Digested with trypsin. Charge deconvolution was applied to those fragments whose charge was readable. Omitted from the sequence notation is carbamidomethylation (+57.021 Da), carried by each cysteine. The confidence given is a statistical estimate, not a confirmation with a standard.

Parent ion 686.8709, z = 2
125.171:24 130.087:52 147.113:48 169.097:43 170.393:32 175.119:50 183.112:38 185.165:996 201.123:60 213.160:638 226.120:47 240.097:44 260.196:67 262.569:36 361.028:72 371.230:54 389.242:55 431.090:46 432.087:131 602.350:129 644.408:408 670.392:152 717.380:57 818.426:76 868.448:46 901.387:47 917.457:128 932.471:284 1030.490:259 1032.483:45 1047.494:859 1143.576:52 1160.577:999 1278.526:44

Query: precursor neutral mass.
Using (m/z − 1.00728) × 2, the mass is 1371.727 Da.

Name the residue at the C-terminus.
Residue: lysine (K).

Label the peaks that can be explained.
y1 147.113
y2 260.196
y3 389.242
y5 602.350
y6 717.380
y7 818.426
y8 932.471
y9 1047.494
y10 1160.577
b2 213.160
y1-NH3 130.087
y3-H2O 371.230
a2 185.165

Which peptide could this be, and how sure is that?
IVIDNTDNVEIK [confident]

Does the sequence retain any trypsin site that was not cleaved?
Zero missed sites.

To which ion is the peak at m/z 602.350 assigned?
m/z 602.350, ion y5, the last 5 residues (NVEIK), charge 1+.

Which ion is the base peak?
You are looking at y10 at m/z 1160.577, which corresponds to the last 10 residues (IDNTDNVEIK), charge 1+.